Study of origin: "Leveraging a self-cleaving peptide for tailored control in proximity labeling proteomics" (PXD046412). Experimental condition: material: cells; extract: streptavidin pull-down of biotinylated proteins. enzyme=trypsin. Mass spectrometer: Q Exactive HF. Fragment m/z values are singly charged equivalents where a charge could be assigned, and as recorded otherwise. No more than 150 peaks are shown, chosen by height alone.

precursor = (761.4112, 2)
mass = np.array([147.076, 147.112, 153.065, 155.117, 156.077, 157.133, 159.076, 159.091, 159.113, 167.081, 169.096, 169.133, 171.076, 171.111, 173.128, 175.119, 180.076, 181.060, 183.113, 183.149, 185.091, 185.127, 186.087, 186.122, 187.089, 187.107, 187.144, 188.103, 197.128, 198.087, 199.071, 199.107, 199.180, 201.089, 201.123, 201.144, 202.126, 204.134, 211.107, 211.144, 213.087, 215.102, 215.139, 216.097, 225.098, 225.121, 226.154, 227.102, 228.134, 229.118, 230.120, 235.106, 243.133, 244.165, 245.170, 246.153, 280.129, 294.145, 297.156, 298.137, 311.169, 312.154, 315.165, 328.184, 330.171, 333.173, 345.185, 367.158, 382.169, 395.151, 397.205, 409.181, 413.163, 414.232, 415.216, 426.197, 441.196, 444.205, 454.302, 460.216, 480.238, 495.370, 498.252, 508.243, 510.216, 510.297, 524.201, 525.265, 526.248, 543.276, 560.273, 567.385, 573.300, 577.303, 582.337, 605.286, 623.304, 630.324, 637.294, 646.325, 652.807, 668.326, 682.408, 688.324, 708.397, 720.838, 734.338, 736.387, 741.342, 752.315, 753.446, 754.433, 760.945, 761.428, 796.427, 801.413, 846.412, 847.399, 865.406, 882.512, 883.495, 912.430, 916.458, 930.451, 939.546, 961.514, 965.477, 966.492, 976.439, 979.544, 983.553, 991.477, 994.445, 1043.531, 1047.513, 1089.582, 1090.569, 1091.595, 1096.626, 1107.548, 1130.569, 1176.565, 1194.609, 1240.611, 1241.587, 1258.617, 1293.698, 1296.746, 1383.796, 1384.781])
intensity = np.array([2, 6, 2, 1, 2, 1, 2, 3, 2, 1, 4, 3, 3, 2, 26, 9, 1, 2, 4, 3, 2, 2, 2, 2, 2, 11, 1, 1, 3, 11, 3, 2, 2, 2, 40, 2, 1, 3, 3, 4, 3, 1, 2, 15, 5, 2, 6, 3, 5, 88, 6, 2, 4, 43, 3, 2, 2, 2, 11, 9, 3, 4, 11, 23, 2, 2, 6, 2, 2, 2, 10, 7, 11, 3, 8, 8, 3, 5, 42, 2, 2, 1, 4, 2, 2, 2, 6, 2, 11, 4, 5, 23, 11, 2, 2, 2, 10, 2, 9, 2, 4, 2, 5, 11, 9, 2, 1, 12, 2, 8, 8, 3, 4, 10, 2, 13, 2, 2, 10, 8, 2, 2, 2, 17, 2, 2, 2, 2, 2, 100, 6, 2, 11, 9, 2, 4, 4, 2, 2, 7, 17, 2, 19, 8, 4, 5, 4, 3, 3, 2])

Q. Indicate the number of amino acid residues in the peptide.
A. 14 residues long.

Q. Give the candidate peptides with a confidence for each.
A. VEVSQPEADLPLPK (99%)

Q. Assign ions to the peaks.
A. 979.544 [y9+]; 229.118 [b2+]; 244.165 [y2+]; 454.302 [y4+]; 201.123 [a2+]; 328.184 [b3+]; 567.385 [y5+]; 216.097 [int. SQ]; 413.163 [int. PEAD]; 187.107 [int. VS]; 198.087 [int. SQ-H2O]; 526.248 [b5-NH3+]; 297.156 [int. VSQ-H2O]; 315.165 [int. VSQ]; 397.205 [b4-H2O+]; 623.304 [b6-NH3+]; 298.137 [int. PEA]; 426.197 [int. QPEA]; 415.216 [b4+]; 753.446 [y7+]; 226.154 [y2-H2O+]; 230.120 [b2+ M+1]; 147.112 [y1+]; 682.408 [y6+]; 444.205 [int. EVSQ]; 1089.582 [y10-H2O+]; 1090.569 [y10-NH3+]; 1293.698 [y12+]; 211.144 [int. LP]; 169.096 [int. VS-H2O]; 543.276 [b5+]; 227.102 [int. PE]; 211.107 [b2-H2O+]; 245.170 [y2+ M+1]; 183.149 [int. LP-CO]; 280.129 [int. PEA-H2O]; 159.113 [int. VS-CO]; 199.107 [int. PE-CO]; 525.265 [b5-H2O+]; 188.103 [int. SQ-CO]; 202.126 [a2+ M+1]